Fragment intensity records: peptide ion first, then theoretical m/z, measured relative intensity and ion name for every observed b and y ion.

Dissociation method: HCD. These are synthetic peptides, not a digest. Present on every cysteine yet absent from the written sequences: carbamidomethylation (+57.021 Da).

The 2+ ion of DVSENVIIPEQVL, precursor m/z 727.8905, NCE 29
132.10 17 y1
215.10 9 b2
231.17 19 y2
302.13 4 b3
359.23 9 y3
431.18 3 b4
545.22 13 b5
585.32 100 y5
644.29 48 b6
698.41 27 y6
757.37 40 b7
870.46 27 b8
1096.55 3 b10
1224.61 4 b11

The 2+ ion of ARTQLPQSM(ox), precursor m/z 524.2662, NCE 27
166.05 30 y1
228.15 2 b2
253.09 41 y2
334.20 3 b6^2+
381.14 2 y3
398.23 2 b7^2+
441.74 5 b8^2+
457.25 8 b4
478.20 67 y4
570.34 100 b5
591.28 5 y5
667.39 3 b6
795.45 49 b7
882.48 20 b8

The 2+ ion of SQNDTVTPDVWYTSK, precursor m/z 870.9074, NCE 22
216.10 22 b2
234.14 3 y2
330.14 6 b3
335.19 11 y3
445.17 19 b4
498.26 11 y4
546.22 16 b5
645.28 32 b6
684.34 14 y5
746.33 24 b7
763.36 11 y13^2+
783.40 2 y6
843.38 19 b8
995.48 71 y8
1057.48 6 b10
1096.53 100 y9
1195.60 27 y10
1243.56 2 b11
1296.65 16 y11
1411.67 5 y12
1525.72 10 y13